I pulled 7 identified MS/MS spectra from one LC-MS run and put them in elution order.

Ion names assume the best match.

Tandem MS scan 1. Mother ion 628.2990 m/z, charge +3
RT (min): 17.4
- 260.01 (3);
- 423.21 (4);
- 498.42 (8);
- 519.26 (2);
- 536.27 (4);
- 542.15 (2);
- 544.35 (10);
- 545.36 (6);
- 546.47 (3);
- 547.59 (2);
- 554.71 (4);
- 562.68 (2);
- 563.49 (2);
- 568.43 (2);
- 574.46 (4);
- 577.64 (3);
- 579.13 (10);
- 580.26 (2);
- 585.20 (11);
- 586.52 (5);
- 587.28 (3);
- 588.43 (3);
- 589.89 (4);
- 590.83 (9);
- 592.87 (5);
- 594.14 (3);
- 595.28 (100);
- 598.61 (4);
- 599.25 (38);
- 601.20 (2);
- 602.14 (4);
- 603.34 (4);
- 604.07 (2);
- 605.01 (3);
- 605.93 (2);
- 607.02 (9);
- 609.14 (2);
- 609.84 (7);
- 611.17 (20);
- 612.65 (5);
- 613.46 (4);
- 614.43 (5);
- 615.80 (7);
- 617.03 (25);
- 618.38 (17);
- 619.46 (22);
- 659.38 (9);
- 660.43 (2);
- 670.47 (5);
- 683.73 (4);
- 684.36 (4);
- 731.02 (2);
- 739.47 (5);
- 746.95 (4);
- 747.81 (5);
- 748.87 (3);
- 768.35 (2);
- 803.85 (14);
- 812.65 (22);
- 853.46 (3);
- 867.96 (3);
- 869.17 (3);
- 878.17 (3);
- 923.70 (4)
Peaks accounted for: y6 (544.35), y7 +D (659.38), y9 +GH (853.46), y15++ (812.65), b2 +MQ (260.01), y15-NH3++ or y15-H2O++ (803.85), y7 isotope (660.43)
Plausible peptides:
- MQEQKQQEGHDGGAALR | 0.90
Molecular formula: C75H123N27O28S
Explained intensity: 13%
Protein match: Leiomodin-2 (Lmod2, Q3UHZ5)

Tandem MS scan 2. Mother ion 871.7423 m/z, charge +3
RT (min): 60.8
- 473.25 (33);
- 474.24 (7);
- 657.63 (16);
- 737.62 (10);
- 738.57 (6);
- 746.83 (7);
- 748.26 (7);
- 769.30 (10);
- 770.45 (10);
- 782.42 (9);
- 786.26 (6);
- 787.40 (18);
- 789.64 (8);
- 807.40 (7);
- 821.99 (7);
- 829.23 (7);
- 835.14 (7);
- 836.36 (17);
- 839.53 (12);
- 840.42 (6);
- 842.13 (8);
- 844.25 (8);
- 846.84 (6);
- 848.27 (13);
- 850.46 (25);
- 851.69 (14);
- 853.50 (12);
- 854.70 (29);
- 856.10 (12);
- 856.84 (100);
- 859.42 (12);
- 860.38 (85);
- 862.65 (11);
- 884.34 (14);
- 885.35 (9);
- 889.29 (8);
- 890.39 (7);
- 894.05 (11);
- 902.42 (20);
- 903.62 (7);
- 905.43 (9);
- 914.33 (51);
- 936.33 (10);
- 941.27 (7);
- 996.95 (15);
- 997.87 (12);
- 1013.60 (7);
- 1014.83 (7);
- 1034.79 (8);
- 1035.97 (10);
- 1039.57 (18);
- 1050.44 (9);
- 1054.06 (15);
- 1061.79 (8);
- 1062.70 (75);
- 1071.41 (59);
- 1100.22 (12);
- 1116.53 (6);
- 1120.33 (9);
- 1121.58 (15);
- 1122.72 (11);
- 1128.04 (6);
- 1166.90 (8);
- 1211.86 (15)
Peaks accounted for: y4 (473.25), y8 (936.33), y9 +N (1050.44), y10 +A (1121.58), y15++ (856.84), y16++ +D (914.33), y21+++ (829.23), b6 (787.40), b7 +D (902.42), b12++ (746.83), b13++ +A (782.42), b14++ +N (839.53), b17++ +GYQ (1013.60), b18++ +D (1071.41), b19++ +N (1128.04), b7-H2O (884.34), b6-H2O or y14-H2O++ (769.30), y4 isotope (474.24), b7-H2O isotope (885.35), y10 isotope (1122.72)
Plausible peptides:
- QMRELEDRFASEANGYQDNIAR | 0.90
Molecular formula: C108H169N35O39S
Explained intensity: 40%
Protein match: Desmin (Des, P31001)

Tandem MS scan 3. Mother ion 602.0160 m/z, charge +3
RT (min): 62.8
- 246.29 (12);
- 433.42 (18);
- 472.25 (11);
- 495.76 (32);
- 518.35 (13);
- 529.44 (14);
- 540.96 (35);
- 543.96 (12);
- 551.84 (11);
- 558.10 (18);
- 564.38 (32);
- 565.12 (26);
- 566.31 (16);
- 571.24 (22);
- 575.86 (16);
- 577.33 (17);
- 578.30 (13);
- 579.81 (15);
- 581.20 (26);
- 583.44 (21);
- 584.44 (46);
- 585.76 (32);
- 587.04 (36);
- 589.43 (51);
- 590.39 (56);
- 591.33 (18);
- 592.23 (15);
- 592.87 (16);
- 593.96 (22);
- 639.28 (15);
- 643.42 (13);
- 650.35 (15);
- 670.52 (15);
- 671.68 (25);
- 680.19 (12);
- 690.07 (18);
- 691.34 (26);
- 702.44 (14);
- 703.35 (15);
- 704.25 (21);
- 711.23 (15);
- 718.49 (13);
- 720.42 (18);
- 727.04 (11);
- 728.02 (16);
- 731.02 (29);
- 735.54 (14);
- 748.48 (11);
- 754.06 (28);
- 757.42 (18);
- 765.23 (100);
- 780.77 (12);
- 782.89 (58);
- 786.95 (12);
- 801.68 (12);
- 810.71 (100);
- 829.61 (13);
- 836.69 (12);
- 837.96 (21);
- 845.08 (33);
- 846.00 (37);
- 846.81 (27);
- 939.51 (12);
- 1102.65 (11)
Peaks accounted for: y2 +VK (246.29), y5 +SKG (518.35), y6 +A (589.43), y7 +I (702.44), y8++ +Y (433.42), y13++ (704.25), y15++ +NV (810.71), y15+++ (540.96), y16++ +A (846.00), y16+++ (564.38), b7 (711.23), b9 +LD (939.51), b10 +Y (1102.65), b10++ (551.84), b16++ (829.61)
Plausible peptides:
- IANVNKALDYIASKGVK | 0.98
Molecular formula: C81H138N22O24
Explained intensity: 27%
Protein match: Alpha-actinin-2 (Actn2, Q9JI91)

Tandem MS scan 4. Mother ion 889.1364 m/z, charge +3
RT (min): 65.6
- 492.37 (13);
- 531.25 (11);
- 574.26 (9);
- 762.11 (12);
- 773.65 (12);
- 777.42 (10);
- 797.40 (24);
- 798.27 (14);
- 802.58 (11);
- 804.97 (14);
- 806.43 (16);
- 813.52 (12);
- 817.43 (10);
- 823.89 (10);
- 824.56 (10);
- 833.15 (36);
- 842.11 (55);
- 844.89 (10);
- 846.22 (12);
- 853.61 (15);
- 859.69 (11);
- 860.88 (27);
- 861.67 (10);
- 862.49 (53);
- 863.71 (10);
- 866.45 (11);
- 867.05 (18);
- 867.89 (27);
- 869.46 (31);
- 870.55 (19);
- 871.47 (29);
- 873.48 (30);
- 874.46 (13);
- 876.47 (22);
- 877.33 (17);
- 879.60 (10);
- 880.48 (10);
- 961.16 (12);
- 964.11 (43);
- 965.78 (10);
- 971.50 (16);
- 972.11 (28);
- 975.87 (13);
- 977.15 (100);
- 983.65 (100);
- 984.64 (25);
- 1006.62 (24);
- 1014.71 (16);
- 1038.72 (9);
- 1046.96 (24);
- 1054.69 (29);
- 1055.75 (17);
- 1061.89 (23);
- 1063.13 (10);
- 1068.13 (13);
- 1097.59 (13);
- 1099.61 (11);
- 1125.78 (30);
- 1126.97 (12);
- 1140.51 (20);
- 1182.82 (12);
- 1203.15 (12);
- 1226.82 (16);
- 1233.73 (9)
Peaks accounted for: y5 (531.25), y7 +EI (773.65), y9 +PL (983.65), y10 +A (1054.69), y11 +A (1125.78), y12 +T (1226.82), y16++ (804.97), y21++ (1046.96), b6 (574.26), b9 +PTT (873.48), b17++ (806.43), b18++ +A (842.11), b22++ (1068.13), b18-H2O++ (833.15), b9 isotope (874.46), y9 isotope (984.64), y10 isotope (1055.75), y11 isotope (1126.97)
Plausible peptides:
- AGSKETPTTPSPEGVTAAPLEIPISSK | 0.90
Molecular formula: C116H193N29O42
Explained intensity: 35%
Protein match: Nascent polypeptide-associated complex subunit alpha, muscle-specific form (Naca, P70670)

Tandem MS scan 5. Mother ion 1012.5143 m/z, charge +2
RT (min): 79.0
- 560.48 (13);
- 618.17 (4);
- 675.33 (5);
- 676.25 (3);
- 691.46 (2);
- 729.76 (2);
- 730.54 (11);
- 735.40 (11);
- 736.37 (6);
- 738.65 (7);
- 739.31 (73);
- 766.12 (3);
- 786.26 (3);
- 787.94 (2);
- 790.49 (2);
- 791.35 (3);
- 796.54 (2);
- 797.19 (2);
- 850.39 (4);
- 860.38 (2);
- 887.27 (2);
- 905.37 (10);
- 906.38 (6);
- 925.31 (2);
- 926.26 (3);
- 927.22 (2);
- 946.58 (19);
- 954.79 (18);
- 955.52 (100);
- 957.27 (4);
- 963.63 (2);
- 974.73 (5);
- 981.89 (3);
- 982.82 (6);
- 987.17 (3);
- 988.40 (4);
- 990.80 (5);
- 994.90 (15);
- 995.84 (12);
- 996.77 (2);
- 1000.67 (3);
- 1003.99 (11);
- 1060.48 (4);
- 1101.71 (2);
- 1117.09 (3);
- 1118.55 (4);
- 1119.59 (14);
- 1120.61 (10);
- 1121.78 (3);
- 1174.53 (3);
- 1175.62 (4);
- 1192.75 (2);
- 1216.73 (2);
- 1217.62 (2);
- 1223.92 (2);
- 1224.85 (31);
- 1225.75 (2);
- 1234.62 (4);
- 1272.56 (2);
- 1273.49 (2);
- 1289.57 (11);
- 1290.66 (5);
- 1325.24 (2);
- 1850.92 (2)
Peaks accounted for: y7 (735.40), y8 +D (850.39), y10 +LR (1119.59), y10++ (560.48), y11 +D (1234.62), y13++ +KN (739.31), y17++ (954.79), b7 (790.49), b8 +D (905.37), b10 +LR (1174.53), b11 +D (1289.57), y11-H2O (1216.73), b8-H2O (887.27), b11-NH3 (1272.56), y7 isotope (736.37), b8 isotope (906.38), y10 isotope (1120.61), b11 isotope (1290.66)
Plausible peptides:
- DGFIDKNDLRDTFAALGR | 0.99
Molecular formula: C88H138N26O29
Explained intensity: 38%
Protein match: Myosin regulatory light chain 2, ventricular/cardiac muscle isoform (Myl2, P51667)

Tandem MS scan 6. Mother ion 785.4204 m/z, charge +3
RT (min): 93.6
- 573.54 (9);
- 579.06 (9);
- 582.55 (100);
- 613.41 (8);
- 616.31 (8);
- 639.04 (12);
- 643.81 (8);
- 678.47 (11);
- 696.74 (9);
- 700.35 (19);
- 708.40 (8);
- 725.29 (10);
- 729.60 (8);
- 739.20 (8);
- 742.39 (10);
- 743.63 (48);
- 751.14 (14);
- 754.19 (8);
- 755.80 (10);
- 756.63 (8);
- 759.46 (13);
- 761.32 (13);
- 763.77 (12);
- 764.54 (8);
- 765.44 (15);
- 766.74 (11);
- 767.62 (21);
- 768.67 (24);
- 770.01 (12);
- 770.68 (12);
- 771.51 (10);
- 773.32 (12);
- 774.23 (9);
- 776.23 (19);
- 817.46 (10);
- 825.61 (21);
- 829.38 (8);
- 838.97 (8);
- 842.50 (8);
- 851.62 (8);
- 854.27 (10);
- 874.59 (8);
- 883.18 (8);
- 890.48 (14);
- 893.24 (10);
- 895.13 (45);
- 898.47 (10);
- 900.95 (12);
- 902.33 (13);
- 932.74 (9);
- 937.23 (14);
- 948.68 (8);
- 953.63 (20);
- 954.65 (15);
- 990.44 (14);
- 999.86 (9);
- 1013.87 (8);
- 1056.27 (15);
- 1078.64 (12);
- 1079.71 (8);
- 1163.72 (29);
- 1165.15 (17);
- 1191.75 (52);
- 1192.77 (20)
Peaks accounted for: y6 (678.47), y7 +F (825.61), y8 +Q (953.63), y10 +PL (1163.72), y10++ (582.55), y11++ +I (639.04), b9 (1078.64), b10 +I (1191.75), b13++ +PLQ (765.44), b14++ +F (838.97), b17++ +YGT (999.86), b18++ +L (1056.27), y8 isotope (954.65), b9 isotope (1079.71), b10 isotope (1192.77)
Plausible peptides:
- MFNSVKEELIPLQFYGTLPK | 0.99
Molecular formula: C111H172N24O30S
Explained intensity: 36%
Protein match: Cardiomyopathy-associated protein 5 (Cmya5, Q70KF4)

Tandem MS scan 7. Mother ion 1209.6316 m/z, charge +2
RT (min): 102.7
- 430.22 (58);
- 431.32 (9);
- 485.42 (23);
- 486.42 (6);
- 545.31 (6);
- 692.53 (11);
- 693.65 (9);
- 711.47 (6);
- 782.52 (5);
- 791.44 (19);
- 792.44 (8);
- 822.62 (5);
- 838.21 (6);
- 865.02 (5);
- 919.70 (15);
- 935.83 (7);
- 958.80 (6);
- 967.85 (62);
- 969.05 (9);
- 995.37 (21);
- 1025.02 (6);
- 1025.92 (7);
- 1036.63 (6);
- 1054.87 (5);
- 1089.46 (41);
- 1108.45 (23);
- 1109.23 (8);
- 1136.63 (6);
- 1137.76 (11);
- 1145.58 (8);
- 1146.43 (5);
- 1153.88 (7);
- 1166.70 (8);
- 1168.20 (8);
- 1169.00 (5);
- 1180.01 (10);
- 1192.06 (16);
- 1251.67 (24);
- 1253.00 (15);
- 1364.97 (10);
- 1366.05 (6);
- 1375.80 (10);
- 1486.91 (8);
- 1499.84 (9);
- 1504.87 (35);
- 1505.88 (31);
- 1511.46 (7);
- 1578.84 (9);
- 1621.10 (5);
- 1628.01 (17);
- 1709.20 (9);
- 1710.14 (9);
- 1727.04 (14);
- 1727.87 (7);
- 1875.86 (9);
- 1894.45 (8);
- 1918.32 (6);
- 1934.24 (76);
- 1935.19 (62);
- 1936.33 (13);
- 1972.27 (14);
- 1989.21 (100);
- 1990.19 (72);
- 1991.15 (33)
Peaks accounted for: y4 (430.22), y5 +D (545.31), y6 +F (692.53), y7 +V (791.44), y8 +K (919.70), y10 +AF (1137.76), y11 +N (1251.67), y12 +L (1364.97), y14 +TI (1578.84), y17 +PEE (1934.24), y17++ (967.85), y18++ +D (1025.02), y20++ +GA (1089.46), b5 (485.42), b7 +PE (711.47), b10 +ETI (1054.87), b14 (1499.84), b15 +K (1628.01), b16 +V (1727.04), b18 +FD (1989.21), b18++ (995.37), b20++ +PE (1108.45), b21++ +G (1136.63), y17-H2O++ (958.80), b8-H2O (822.62), b10-H2O (1036.63), b16-H2O (1709.20), b18-NH3 (1972.27), y4 isotope (431.32), b5 isotope (486.42), y7 isotope (792.44), y12 isotope (1366.05), b16-H2O isotope (1710.14), b16 isotope (1727.87), y17 isotope (1935.19), b18 isotope (1990.19)
Plausible peptides:
- LKGADPEETILNAFKVFDPEGK | 0.99
Molecular formula: C110H172N26O35
Explained intensity: 72%
Protein match: Myosin regulatory light chain 2, ventricular/cardiac muscle isoform (Myl2, P51667)

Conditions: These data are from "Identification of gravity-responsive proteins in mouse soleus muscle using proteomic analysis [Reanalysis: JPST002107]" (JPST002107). The sample was obtained from Mus musculus. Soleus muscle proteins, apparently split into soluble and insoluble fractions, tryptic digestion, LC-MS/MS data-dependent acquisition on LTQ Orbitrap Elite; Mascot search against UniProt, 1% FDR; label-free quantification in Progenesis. Sample details: strain: C57BL/6J; material: soleus muscle; treatment: hypergravity. The proteins were cleaved with trypsin. These spectra were measured on LTQ Orbitrap Elite. Fragments were measured at unit resolution, so match them within 0.5 m/z.